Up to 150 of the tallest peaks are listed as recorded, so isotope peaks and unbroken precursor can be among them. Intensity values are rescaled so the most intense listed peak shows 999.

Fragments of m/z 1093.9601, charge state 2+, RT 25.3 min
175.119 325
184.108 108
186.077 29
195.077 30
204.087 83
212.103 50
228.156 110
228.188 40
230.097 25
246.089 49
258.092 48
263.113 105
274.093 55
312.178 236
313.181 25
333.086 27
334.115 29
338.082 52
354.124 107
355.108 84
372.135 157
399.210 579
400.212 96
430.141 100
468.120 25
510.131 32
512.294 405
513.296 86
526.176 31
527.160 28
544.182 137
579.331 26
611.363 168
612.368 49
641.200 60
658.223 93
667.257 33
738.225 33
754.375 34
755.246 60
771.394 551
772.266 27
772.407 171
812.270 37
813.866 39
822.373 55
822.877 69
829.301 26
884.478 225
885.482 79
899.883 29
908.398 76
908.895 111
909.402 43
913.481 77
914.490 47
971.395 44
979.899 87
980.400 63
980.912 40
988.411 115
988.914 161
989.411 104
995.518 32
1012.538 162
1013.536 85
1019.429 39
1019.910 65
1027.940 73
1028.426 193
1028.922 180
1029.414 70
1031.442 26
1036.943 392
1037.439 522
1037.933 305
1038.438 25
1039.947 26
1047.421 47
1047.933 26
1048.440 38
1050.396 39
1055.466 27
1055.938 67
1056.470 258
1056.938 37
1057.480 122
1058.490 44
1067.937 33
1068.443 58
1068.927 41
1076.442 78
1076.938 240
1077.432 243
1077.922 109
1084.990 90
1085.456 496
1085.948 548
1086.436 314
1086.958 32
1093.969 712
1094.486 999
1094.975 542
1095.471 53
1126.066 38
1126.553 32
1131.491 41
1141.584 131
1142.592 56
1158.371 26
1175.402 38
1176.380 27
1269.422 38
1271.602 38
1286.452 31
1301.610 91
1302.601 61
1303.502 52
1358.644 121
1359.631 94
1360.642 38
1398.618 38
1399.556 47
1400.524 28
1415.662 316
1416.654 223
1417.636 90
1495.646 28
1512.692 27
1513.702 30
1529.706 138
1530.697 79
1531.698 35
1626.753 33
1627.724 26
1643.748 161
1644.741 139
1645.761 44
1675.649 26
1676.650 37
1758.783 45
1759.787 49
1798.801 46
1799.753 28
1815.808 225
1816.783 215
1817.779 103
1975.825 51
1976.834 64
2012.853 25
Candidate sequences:
1. NPC[+57.0215]GDNNGGC[+57.0215]EQIC[+57.0215]VLSHR	99%
PTMs: carbamidomethylation on C3, carbamidomethylation on C10 and carbamidomethylation on C14 | Elemental formula: C84H135N31O32S3 | Backbone bonds with an ion: 18 of 18 | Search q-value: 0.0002 | From protein: Low-density lipoprotein receptor-related protein 2 (LRP2, F6ZGI6) | Residues: 666-684 | Organism: Equus caballus | Order taken from the database: none
Ion assignments: 175.119 y1, 312.178 y2, 399.210 y3, 512.294 y4, 611.363 y5, 771.394 y6, 884.478 y7, 1012.538 y8, 1141.584 y9, 1301.610 y10, 1358.644 y11, 1415.662 y12, 1529.706 y13, 1643.748 y14, 822.373 y14(2+), 1758.783 y15, 1815.808 y16, 908.398 y16(2+), 1975.825 y17, 988.411 y17(2+), 1036.943 y18(2+), 212.103 b2, 372.135 b3, 544.182 b5, 658.223 b6, 772.266 b7, 829.301 b8, 1175.402 b11, 1675.649 b15, 754.375 y6-NH3, 995.518 y8-NH3, 1398.618 y12-NH3, 1512.692 y13-NH3, 813.866 y14-NH3(2+), 899.883 y16-NH3(2+), 979.899 y17-NH3(2+), 1027.940 y18-H2O(2+), 1028.426 y18-NH3(2+), 195.077 b2-NH3, 354.124 b3-H2O, 355.108 b3-NH3, 526.176 b5-H2O, 527.160 b5-NH3, 641.200 b6-NH3, 755.246 b7-NH3, 812.270 b8-NH3, 1158.371 b11-NH3, 184.108 a2, 1085.456 precursor-NH3(2+), 230.097 internal-PC[+57.0215]-CO, 258.092 internal-PC[+57.0215], 333.086 internal-C[+57.0215]GD, 430.141 internal-PC[+57.0215]GD, 313.181 y2 iso1, 400.212 y3 iso1, 513.296 y4 iso1, 612.368 y5 iso1, 822.877 y14(2+) iso1, 885.482 y7 iso1, 908.895 y16(2+) iso1, 909.402 y16(2+) iso2, 980.400 y17-NH3(2+) iso1, 988.914 y17(2+) iso1, 989.411 y17(2+) iso2, 1013.536 y8 iso1, 1028.922 y18-NH3(2+) iso1, 1037.439 y18(2+) iso1, 1037.933 y18(2+) iso2, 1038.438 y18(2+) iso3, 1142.592 y9 iso1, 1416.654 y12 iso1, 1513.702 y13-NH3 iso1, 1530.697 y13 iso1, 1531.698 y13 iso2, 1644.741 y14 iso1, 1676.650 b15 iso1, 1759.787 y15 iso1, 1976.834 y17 iso1

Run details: The sample was prepared from Equus caballus. Conditions of this sample: material: seminal plasma. Digested with trypsin. Setup: Q Exactive HF, HCD.